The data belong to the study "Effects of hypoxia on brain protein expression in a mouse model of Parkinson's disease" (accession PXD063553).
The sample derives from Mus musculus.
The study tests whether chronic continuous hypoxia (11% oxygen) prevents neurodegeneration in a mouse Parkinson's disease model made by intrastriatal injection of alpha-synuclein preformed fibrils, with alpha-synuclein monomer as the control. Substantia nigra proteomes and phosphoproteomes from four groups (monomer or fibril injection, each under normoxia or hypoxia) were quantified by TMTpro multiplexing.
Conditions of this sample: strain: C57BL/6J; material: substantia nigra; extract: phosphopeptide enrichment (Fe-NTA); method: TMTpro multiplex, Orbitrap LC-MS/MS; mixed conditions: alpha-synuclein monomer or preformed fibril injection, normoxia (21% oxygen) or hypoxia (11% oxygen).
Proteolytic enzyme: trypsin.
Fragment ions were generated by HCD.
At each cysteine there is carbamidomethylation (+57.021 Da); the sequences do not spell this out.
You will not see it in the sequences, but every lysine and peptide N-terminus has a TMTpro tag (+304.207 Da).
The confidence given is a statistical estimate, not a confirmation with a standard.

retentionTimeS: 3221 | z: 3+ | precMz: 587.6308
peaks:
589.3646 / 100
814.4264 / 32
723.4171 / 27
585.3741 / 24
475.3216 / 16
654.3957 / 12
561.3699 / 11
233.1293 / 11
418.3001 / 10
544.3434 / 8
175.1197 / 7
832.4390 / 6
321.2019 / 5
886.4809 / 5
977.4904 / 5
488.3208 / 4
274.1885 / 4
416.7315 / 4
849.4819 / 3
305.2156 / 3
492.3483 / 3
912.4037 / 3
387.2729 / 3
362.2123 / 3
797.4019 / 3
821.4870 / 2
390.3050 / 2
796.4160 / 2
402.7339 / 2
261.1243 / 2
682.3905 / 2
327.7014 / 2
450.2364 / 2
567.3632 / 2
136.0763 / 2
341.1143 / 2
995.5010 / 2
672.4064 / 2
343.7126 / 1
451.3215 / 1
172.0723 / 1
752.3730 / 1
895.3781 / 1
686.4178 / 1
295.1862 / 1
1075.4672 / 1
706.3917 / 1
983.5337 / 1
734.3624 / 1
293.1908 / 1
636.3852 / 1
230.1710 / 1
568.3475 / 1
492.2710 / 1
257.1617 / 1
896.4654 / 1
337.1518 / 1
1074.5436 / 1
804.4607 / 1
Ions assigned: y1 at 175.1197; y2 at 274.1885; y3 at 387.2729; y4 at 488.3208; y5 at 585.3741; y5^2+ at 293.1908; y6 at 752.3730; y7 at 912.4037; y8 at 1075.4672; b1 at 418.3001; b2 at 475.3216; b3 at 589.3646; b4 at 686.4178; b5 at 849.4819; y2-NH3 at 257.1617; y5-H2O at 567.3632; y5-NH3 at 568.3475; y6-H3PO4 at 654.3957; y6-H2O at 734.3624; y6-H3PO4^2+ at 327.7014; y7-H3PO4 at 814.4264; y7-NH3 at 895.3781; y8-H3PO4 at 977.4904; y9-H3PO4 at 1074.5436; a1 at 390.3050; a3 at 561.3699; a5 at 821.4870; internal GN at 172.0723; internal PY-CO at 233.1293; internal PY at 261.1243; imm. Y at 136.0763; intact tag at 305.2156
Possible identities:
1) LGNPYCS[+79.9663]PTLVR (prob. 99%)
PTMs: phosphorylation on S7
Molecular formula: C68[13C]7H123N18[15N]2O24PS
Theoretical neutral mass: 1759.8653 Da
Explained intensity: 75%
Bond coverage: 11 of 11
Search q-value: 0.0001
Residues the ladder does not order: none